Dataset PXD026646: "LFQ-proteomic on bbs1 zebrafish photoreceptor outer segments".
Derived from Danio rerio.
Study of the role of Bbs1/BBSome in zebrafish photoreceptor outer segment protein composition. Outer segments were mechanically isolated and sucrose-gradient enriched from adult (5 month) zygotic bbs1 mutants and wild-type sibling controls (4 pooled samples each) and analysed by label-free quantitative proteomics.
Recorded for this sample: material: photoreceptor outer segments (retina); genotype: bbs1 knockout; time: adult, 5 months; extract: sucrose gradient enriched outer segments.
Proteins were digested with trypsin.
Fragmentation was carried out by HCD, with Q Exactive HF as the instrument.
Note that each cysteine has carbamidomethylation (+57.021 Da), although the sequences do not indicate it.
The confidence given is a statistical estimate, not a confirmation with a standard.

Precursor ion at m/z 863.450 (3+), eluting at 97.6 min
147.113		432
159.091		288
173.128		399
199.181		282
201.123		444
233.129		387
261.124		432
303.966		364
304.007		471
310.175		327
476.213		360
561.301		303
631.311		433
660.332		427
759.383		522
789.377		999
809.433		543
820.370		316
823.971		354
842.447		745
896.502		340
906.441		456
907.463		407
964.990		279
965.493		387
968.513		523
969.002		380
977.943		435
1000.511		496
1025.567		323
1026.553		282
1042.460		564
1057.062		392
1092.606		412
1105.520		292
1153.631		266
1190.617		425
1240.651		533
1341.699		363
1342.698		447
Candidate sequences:
1. YPNTIAVM[+15.9949]LDITSQEGHLESLIK - 99%
Mods: oxidation on M8 | Elemental formula: C114H186N28O38S | Bonds covered: 11 of 22 | From protein: Alpha-aminoadipic semialdehyde synthase, mitochondrial isoform X1 (aass, A0AC58IVD6) | Measured neutral mass: 2587.328 Da
Fragment annotation: 1240.651: y11 | 1000.511: b18^2 | 906.441: b8 | 1342.698: y12 M+1 | 147.113: y1 | 261.124: b2 | 660.332: b6 | 1057.062: y19^2 | 233.129: a2 | 965.493: y17^2 M+1 | 1341.699: y12 | 476.213: b4 | 896.502: y8 | 1025.567: y9 | 964.990: y17^2 | 1153.631: y10